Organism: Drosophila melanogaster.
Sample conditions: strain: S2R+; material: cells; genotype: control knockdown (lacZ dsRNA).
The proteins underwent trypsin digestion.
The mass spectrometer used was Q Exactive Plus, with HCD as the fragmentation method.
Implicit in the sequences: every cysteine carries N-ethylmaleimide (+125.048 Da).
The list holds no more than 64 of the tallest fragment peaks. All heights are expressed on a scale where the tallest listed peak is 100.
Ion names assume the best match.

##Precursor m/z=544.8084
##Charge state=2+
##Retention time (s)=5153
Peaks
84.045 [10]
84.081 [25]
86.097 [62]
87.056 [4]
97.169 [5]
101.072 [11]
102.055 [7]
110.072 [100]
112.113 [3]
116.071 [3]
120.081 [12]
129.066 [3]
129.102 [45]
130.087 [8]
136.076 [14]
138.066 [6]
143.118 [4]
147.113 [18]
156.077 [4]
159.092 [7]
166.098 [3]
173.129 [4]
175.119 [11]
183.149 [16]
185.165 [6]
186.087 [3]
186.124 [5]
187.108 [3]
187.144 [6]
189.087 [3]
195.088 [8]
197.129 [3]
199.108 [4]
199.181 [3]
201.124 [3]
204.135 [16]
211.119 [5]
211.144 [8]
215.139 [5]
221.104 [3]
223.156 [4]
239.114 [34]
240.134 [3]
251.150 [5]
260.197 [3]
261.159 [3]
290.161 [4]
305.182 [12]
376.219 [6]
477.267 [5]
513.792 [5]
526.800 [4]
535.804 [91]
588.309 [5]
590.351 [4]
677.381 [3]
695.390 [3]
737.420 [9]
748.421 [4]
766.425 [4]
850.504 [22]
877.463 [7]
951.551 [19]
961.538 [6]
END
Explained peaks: 84.081 [immonium K-NH3], 86.097 [immonium L/I], 110.072 [immonium H], 120.081 [immonium F], 129.102 [y(1)-H2O], 130.087 [y(1)-NH3], 147.113 [y(1)], 186.124 [y(2)-H2O], 187.108 [y(2)-NH3], 187.144 [int TL-CO], 197.129 [int TL-H2O], 204.135 [y(2)], 211.119 [a(2)], 215.139 [int TL], 221.104 [b(2)-H2O], 239.114 [b(2)], 261.159 [int LF], 305.182 [y(3)], 376.219 [y(4)], 477.267 [y(5)], 535.804 [parent-H2O²⁺], 590.351 [y(6)], 695.390 [b(6)-H2O], 737.420 [y(7)], 766.425 [b(7)-H2O], 850.504 [y(8)], 951.551 [y(9)]
Top hit: HTLFLTATGK
Confidence in the match: 0.99
Could also be: none found
PTMs: none
Formula: C50H81N13O14
Calculated mass: 1087.6026 Da
Backbone bonds with an ion: 9 of 9
Source protein: HECT and RLD domain containing E3 ubiquitin ligase 4, isoform C (Herc4, E8NHA2)
Residues: 51-60
Taxon: Drosophila melanogaster
Order not fixed by the main ion series: none